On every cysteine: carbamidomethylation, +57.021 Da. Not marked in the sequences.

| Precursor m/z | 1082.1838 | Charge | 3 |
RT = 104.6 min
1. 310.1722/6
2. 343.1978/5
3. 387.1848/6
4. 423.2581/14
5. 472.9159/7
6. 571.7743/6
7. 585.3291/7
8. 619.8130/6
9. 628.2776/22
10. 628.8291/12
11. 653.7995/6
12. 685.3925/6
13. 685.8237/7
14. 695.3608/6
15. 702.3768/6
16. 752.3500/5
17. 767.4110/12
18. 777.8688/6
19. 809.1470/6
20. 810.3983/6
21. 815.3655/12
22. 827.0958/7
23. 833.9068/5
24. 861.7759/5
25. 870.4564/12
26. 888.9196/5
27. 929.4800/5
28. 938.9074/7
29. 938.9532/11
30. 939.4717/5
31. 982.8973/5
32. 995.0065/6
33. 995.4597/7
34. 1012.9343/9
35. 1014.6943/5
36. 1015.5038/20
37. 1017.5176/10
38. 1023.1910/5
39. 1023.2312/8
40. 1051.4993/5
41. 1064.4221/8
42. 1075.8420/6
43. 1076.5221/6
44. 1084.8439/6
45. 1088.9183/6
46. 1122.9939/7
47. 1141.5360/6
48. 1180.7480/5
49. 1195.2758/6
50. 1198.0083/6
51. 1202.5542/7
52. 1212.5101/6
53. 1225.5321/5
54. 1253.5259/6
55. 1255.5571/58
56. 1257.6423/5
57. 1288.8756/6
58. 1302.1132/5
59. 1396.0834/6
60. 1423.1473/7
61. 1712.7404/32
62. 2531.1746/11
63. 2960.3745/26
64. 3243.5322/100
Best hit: EISGVVDAVFDYGDNMYIIQSDQVYIYK, probability 0.90
Modified residues: none
Chemical formula: C148H218N32O48S
Monoisotopic mass: 3243.5322 Da
Mass error: -0.8 ppm
Intensity explained: 21%
Cleavages seen: 10 of 27
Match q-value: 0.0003
Order taken from the database: E1-G4, D7-V9, D11-M16, Y17-I18, I19-Q20, S21-Q23, V24-Y25, Y27-K28
Assignments: {"310.17": "y2", "343.20": "y5 2+", "387.18": "b4", "423.26": "y3", "585.33": "b6", "619.81": "y10-H2O 2+", "628.83": "y10 2+", "685.39": "y5", "870.46": "b9", "1015.50": "y8", "1017.52": "b10", "1712.74": "b16"}

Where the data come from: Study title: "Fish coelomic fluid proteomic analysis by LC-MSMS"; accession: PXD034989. The digestion used trypsin. The experiment used timsTOF Pro as its mass spectrometer.